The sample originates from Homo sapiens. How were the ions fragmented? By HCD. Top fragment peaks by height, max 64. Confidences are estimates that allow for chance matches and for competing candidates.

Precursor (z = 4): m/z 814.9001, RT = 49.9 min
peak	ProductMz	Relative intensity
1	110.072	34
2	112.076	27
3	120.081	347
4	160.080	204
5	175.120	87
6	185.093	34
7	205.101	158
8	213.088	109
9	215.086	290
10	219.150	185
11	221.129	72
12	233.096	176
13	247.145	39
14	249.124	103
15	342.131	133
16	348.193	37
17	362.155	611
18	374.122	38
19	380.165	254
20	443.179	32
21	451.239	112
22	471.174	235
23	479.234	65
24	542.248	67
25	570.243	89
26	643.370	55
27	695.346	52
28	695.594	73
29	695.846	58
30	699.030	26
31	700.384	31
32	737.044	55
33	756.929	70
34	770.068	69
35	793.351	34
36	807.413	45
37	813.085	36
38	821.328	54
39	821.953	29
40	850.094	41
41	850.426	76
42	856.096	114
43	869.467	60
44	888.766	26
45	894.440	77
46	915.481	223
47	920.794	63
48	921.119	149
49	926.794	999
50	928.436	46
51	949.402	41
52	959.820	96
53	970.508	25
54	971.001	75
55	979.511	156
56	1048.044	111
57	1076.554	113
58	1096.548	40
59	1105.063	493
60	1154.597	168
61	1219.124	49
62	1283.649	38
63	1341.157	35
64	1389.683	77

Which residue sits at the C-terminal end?
It is arginine (R).

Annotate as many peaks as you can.
926.794 -> y24^3, 362.155 -> b3-H2O, 1105.063 -> y19^2, 120.081 -> immonium F, 215.086 -> b2-H2O, 380.165 -> b3, 471.174 -> internal PDEE, 915.481 -> y15^2, 219.150 -> internal FV-CO, 233.096 -> b2, 1154.597 -> y20^2, 205.101 -> a2, 979.511 -> y16^2, 342.131 -> internal PDE, 856.096 -> y22^3, 1076.554 -> y18^2, 451.239 -> a4, 1048.044 -> y17^2, 213.088 -> internal PD, 249.124 -> internal TF, 959.820 -> y25^3, 570.243 -> internal PDEEV, 175.120 -> y1, 1389.683 -> y24^2, 894.440 -> y23^3, 971.001 -> y16-NH3^2, 221.129 -> internal TF-CO, 756.929 -> y12^2, 770.068 -> y20^3, 479.234 -> b4, 869.467 -> y7, 737.044 -> y19^3, 643.370 -> y5, 1219.124 -> y21^2, 949.402 -> b8, 1096.548 -> y19-NH3^2, 247.145 -> internal FV, 374.122 -> internal DEE, 1283.649 -> y22^2, 348.193 -> internal TFV, 813.085 -> y21^3, 1341.157 -> y23^2, 185.093 -> internal PD-CO, 110.072 -> immonium H, 700.384 -> y11^2, 699.030 -> y17^3, 970.508 -> y16-H2O^2

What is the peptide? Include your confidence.
* MTFVPDEEVGGHQGMELFVQRPEFHALR: 99%

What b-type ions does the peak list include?
b2, b3, b4 and b8.